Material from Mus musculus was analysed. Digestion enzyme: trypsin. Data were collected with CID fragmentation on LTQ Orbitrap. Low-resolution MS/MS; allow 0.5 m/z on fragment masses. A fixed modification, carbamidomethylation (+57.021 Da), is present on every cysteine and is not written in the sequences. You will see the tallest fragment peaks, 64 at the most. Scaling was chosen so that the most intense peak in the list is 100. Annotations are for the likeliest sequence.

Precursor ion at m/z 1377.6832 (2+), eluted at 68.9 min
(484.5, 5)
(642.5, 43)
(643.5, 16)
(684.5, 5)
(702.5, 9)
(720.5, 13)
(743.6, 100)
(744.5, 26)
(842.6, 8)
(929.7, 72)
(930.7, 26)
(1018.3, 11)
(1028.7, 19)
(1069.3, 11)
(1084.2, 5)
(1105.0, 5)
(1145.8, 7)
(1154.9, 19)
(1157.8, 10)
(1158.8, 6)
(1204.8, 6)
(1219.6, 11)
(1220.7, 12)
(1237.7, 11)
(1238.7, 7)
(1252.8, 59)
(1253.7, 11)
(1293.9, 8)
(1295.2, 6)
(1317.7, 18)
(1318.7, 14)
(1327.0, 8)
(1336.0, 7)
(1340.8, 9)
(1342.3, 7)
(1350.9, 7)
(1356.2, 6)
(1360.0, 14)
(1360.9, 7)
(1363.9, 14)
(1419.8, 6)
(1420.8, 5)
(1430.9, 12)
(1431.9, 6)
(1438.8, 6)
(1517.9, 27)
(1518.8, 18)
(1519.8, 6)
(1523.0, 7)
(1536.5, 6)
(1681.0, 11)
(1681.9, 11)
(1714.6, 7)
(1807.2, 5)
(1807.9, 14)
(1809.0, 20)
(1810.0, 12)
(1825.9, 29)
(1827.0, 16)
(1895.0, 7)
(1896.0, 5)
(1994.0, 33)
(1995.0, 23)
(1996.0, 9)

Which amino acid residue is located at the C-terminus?
K, lysine.

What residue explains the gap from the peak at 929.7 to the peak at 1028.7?
Spacing 99.0 -> valine (V), residue mass 99.1.

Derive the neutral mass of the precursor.
The m/z less the proton mass (1.00728), all multiplied by 2, is 2753.352 Da.

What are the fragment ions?
642.5 = y6, 743.6 = y7, 842.6 = y8, 929.7 = y9, 1028.7 = y10, 1157.8 = y11, 1317.7 = y12, 1430.9 = y13, 1517.9 = y14, 1681.0 = y15, 1809.0 = y16, 1018.3 = y18^2, 1154.9 = y21^2, 720.5 = b7, 1237.7 = b11, 1825.9 = b16, 1145.8 = y21-18^2, 702.5 = b7-18, 1219.6 = b11-18, 1220.7 = b11-17, 1419.8 = b13-18, 1807.9 = b16-18, 1895.0 = b17-18, 1994.0 = b18-18, 643.5 = y6 13C, 744.5 = y7 13C, 930.7 = y9 13C, 1158.8 = y11 13C, 1238.7 = b11 13C, 1318.7 = y12 13C, 1431.9 = y13 13C, 1518.8 = y14 13C, 1681.9 = y15 13C, 1810.0 = y16 13C, 1827.0 = b16 13C

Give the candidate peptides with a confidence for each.
EFAVTATPEQYSLCEVSVTPEGVIK, probability 99%

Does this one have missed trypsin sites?
None present.

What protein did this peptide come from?
Rap guanine nucleotide exchange factor 2 (Rapgef2, Q8CHG7), residues 640 to 664.